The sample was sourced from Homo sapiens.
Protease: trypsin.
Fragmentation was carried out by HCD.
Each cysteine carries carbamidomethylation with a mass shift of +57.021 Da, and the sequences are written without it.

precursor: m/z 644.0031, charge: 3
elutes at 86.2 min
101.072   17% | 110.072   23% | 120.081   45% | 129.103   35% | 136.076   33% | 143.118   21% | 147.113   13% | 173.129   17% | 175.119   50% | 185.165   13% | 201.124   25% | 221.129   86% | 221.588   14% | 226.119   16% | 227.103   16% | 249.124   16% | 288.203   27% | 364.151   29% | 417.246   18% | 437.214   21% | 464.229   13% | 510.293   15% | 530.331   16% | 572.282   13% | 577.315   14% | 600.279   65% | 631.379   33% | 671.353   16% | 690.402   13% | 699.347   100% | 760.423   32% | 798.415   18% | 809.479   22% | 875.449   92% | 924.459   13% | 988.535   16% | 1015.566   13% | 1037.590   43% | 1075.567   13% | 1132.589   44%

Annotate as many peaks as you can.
[(175.119, "y1 +R"), (288.203, "y2 +L"), (417.246, "y3 +E"), (530.331, "y4 +L"), (631.379, "y5 +T"), (760.423, "y6 +E"), (875.449, "y7 +D"), (988.535, "y8 +L"), (1075.567, "y9 +S"), (1132.589, "y10 +G"), (437.214, "b4"), (600.279, "b5 +Y"), (699.347, "b6 +V"), (798.415, "b7 +V"), (924.459, "b9-H2O"), (572.282, "a5"), (671.353, "a6"), (173.129, "int SL-CO"), (201.124, "int SL"), (110.072, "Imm-H"), (136.076, "Imm-Y")]

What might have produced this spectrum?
{"HDALYVVGSLDETLELR": "99%"}

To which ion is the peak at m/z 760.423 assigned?
Assignment for m/z 760.423: y6, i.e. the last 6 residues (ETLELR), charge 1+.

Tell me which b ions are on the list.
b4, b5, b6 and b7.

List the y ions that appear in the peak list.
y1, y2, y3, y4, y5, y6, y7, y8, y9 and y10.